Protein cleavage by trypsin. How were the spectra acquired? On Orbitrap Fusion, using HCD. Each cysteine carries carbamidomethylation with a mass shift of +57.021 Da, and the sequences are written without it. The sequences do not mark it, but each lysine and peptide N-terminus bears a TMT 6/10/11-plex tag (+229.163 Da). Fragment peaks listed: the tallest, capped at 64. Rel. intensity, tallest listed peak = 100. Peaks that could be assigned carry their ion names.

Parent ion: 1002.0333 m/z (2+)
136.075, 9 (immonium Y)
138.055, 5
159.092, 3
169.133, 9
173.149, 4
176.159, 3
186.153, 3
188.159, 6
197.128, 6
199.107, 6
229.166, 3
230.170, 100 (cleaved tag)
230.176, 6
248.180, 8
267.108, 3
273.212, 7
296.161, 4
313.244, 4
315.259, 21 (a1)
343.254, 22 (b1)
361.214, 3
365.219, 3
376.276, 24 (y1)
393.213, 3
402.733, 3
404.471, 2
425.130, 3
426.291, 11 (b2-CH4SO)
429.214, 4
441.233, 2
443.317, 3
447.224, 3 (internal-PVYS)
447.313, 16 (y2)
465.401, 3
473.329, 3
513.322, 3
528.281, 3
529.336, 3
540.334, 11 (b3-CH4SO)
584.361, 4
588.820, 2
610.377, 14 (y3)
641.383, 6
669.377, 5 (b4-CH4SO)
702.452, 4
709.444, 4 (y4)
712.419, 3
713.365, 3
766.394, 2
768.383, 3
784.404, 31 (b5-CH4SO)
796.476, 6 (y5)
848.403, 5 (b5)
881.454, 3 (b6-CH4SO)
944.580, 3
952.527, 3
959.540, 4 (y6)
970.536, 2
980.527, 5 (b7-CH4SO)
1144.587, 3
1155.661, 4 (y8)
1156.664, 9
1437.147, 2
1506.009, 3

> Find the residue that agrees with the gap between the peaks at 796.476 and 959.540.
The residue mass of tyrosine (Y) is 163.063, which matches the gap of 163.064.

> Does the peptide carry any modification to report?
Yes, record oxidation on M2.

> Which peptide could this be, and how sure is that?
  LM(ox)NEDPVYSVYAK	99%

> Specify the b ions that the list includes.
b1 and b5.

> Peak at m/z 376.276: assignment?
m/z: 376.276 | Ion: y1 | Description: the last residue (K), charge 1+

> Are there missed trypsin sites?
None were missed.

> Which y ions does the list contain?
y1, y2, y3, y4, y5, y6 and y8.